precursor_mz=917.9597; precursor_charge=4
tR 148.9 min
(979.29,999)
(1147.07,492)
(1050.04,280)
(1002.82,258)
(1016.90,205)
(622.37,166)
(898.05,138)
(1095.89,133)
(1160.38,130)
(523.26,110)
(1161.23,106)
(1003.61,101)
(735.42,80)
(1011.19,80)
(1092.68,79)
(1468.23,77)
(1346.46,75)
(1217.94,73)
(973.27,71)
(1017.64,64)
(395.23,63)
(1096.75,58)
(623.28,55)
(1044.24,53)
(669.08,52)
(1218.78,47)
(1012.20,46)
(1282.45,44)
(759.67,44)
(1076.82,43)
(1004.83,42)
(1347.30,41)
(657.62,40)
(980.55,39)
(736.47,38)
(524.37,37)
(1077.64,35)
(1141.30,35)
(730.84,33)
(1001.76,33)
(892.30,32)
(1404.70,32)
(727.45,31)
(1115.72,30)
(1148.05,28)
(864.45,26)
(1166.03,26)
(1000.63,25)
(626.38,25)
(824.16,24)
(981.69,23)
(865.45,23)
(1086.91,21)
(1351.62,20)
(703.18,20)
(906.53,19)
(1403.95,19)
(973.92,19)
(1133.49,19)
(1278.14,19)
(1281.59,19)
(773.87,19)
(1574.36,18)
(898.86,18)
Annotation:
y3 395.23
y4 523.26
y4 M+1 524.37
y5 622.37
y5 M+1 623.28
b4 626.38
b5 727.45
y6 735.42
y6 M+1 736.47
y7 864.45
b8 1000.63
b14++ 1002.82
y15++ 1076.82
b15++ 1095.89
b9 1115.72
b16++ 1160.38
b19++ 1346.46
b11 1404.70
Plausible peptides:
1. [+229.1629]-LGLLTSDADC[+57.0215]EIEK[+229.1629]WEDQENEIVQYGR [99%]
Theoretical neutral mass: 3667.8082 Da; Mass error: +0.4 ppm; Share of listed intensity explained: 26%; Backbone bonds with an ion: 15 of 26; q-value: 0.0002; Protein: Alpha-catulin (CTNNAL1, Q9UBT7); Location: 572-598; Observed mass: 3667.810 Da

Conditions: Sampled organism(s): Homo sapiens. The sample: fraction: 2. Enzyme used for proteolysis: trypsin. Instrument: Orbitrap Fusion Lumos, CID. Fragment m/z values are accurate only to about 0.5.